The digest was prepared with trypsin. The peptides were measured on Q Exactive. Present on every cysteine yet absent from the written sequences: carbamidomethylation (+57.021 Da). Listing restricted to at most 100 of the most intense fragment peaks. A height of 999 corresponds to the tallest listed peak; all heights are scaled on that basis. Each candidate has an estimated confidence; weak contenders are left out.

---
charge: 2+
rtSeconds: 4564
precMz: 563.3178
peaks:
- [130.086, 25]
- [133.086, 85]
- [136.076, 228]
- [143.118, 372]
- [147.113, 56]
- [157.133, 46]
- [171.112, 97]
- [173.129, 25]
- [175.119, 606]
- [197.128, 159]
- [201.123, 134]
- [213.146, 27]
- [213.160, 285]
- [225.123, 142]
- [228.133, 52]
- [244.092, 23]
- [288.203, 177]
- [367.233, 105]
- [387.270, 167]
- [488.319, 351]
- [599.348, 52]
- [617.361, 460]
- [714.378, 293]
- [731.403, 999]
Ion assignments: 143.118 internal LG-CO | 171.112 internal LG | 173.129 internal TV-CO | 175.119 y_1 | 197.128 a_2 | 201.123 internal TV | 213.160 internal VL | 225.123 b_2 | 228.133 internal LN | 244.092 internal NE | 288.203 y_2 | 387.270 y_3 | 488.319 y_4 | 599.348 y_5-H2O | 617.361 y_5 | 714.378 y_6-NH3 | 731.403 y_6
Possible identities:
1. [Gln->pyro-Glu]-QLGLNETVLR, probability 0.99
PTMs: cyclisation to pyroglutamate on the N-terminus; Chemical formula: C49H84N14O16; Calculated mass: 1124.6190 Da; Precursor error: +1.8 ppm; Share of listed intensity explained: 88%; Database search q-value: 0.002; Precursor neutral mass: 1124.621 Da; Order not fixed by the main ion series: Q1-L2, G3-L4